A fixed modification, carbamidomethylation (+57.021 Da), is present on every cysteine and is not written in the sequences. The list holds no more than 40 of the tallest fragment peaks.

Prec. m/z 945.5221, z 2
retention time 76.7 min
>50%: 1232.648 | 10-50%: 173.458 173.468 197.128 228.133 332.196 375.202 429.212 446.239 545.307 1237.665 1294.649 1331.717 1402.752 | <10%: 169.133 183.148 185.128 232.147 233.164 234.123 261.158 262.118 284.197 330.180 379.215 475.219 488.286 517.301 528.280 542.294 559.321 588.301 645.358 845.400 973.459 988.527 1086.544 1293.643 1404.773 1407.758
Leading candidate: INFIAVPFTEIQEQIK (firm, 99%)
Chemical formula: C89H140N20O25
Theoretical neutral mass: 1889.0299 Da
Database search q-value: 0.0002
Neutral mass: 1889.030 Da
Identified fragments: 169.133 [int. VP-CO], 185.128 [int. IA], 197.128 [int. VP], 228.133 [b2], 233.164 [int. FI-CO], 234.123 [int. NF-CO], 261.158 [int. FI], 262.118 [int. NF], 284.197 [int. IAV], 332.196 [int. FIA], 375.202 [b3], 446.239 [int. NFIA], 475.219 [int. PFTE], 488.286 [b4], 517.301 [y4], 542.294 [b5-NH3], 559.321 [b5], 588.301 [int. PFTEI], 645.358 [y5], 988.527 [y8], 1232.648 [y10], 1331.717 [y11], 1402.752 [y12]

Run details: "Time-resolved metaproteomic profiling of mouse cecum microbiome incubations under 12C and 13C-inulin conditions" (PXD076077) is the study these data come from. Mouse cecal microbial communities were incubated anaerobically in diluted medium with inulin, either unlabeled or uniformly 13C-labeled, to trace substrate assimilation into proteins by proteomic stable isotope probing. Samples were taken over a 24-hour time course (0–24 h) with biological replicates and analysed by label-free metaproteomics. Proteolysis: trypsin. Spectra were recorded on Orbitrap Fusion using HCD fragmentation.